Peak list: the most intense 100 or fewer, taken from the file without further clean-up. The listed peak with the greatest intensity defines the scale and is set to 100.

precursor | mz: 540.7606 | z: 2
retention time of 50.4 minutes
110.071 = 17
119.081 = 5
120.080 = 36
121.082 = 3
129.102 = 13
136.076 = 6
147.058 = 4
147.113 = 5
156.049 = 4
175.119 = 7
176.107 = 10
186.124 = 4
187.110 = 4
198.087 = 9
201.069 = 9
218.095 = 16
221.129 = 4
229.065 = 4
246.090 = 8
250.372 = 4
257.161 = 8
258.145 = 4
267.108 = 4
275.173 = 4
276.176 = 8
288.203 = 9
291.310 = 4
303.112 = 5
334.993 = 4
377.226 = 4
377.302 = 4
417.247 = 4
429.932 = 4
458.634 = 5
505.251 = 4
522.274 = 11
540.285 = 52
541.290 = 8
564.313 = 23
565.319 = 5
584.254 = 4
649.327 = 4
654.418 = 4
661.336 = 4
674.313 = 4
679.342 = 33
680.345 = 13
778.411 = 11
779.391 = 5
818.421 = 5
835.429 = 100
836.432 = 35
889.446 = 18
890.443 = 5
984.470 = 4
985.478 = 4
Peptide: AC(pam)GVDFEIR
Assignment confidence: likely
Competing matches: none close
Labelled peaks:
120.080: immonium F
121.082: immonium F isotope
175.119: y1
218.095: a2
246.090: b2
288.203: y2
303.112: b3
417.247: y3
564.313: y4
565.319: y4 isotope
661.336: y5-H2O
679.342: y5
680.345: y5 isotope
778.411: y6
835.429: y7
836.432: y7 isotope

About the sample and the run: The analysed material came from Rattus norvegicus. Protease for the digest: trypsin. Instrument = Orbitrap Exploris 480; fragmentation = HCD.